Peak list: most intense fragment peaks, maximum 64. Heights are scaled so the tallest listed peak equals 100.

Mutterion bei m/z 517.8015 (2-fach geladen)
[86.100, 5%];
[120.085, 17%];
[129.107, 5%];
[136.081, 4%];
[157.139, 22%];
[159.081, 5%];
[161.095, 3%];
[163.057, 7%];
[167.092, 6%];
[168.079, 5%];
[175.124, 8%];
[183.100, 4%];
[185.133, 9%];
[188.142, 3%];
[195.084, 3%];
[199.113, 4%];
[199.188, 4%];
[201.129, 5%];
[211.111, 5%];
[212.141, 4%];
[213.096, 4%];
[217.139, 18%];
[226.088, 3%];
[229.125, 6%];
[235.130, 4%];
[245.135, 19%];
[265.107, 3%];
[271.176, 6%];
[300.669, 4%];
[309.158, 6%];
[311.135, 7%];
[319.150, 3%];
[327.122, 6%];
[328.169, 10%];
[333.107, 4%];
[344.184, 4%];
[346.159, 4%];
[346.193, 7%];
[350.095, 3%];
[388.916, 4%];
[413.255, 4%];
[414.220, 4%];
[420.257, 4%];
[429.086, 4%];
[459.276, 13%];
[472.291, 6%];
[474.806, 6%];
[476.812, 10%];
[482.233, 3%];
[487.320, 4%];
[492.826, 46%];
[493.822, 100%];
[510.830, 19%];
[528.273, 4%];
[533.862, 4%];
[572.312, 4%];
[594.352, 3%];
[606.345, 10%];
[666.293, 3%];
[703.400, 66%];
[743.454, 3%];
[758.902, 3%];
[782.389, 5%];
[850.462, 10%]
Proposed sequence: ALFPFLGNR (99%)
Error: +16.9 ppm
Cleavages seen: 6 of 8
Neutral mass: 1033.588 Da
Residues the ladder does not order: A1-L2, G7-N8
Annotated peaks:
mz,ion
86.100,imm(L/I)
120.085,imm(F)
157.139,a2
175.124,y1
185.133,b2
346.193,y3
459.276,y4
606.345,y5
703.400,y6
850.462,y7

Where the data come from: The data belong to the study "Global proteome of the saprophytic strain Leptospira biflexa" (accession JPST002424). Conditions of this sample: organism: Leptospira biflexa; strain: serovar Patoc strain Patoc 1 (Paris); fraction: gel section 9. Digestion of the proteins employed trypsin. Spectrometer: Q Exactive.